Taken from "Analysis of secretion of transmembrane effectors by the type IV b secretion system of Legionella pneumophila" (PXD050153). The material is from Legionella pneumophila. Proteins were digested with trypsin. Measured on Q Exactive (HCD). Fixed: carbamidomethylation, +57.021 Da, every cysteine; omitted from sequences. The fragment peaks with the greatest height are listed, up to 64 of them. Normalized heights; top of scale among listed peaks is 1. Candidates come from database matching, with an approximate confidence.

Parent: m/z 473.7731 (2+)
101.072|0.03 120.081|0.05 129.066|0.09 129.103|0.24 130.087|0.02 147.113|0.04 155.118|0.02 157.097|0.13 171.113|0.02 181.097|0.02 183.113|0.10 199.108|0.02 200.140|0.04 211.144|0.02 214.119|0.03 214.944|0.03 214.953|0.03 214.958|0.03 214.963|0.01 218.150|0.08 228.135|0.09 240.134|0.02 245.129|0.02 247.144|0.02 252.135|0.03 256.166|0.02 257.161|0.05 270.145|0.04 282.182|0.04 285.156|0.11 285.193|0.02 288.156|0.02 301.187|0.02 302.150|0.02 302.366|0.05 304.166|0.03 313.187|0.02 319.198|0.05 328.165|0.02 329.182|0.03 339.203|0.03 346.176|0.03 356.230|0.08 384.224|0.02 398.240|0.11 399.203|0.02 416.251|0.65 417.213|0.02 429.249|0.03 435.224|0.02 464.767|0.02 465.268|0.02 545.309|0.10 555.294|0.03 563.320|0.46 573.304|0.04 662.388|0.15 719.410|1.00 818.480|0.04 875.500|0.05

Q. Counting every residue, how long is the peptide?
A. Residues: 10.

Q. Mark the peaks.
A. 147.113 = y1 +K | 218.150 = y2 +A | 319.198 = y3 +T | 416.251 = y4 +P | 563.320 = y5 +F | 662.388 = y6 +V | 719.410 = y7 +G | 818.480 = y8 +V | 875.500 = y9 +G | 129.066 = b2 +AG | 228.135 = b3 +V | 285.156 = b4 +G | 384.224 = b5 +V | 129.103 = y1-H2O | 130.087 = y1-NH3 | 301.187 = y3-H2O | 398.240 = y4-H2O | 545.309 = y5-H2O | 429.249 = y9-H2O²⁺ | 101.072 = a2 | 200.140 = a3 | 257.161 = a4 | 356.230 = a5 | 464.767 = parent-H2O²⁺ | 157.097 = int(GV) | 171.113 = int(PT-CO) | 181.097 = int(PT-H2O) | 199.108 = int(PT) | 214.119 = int(GVG) | 245.129 = int(FP) | 247.144 = int(VF) | 252.135 = int(PTA-H2O) | 256.166 = int(VGV) | 270.145 = int(PTA) | 304.166 = int(GVF) | 313.187 = int(GVGV) | 328.165 = int(FPT-H2O) | 346.176 = int(FPT) | 417.213 = int(FPTA) | 120.081 = imm F | 465.268 = parent-H2O²⁺+i

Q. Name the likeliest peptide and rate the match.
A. AGVGVFPTAK, very strong, 99%

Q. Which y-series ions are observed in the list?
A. y1, y2, y3, y4, y5, y6, y7, y8 and y9.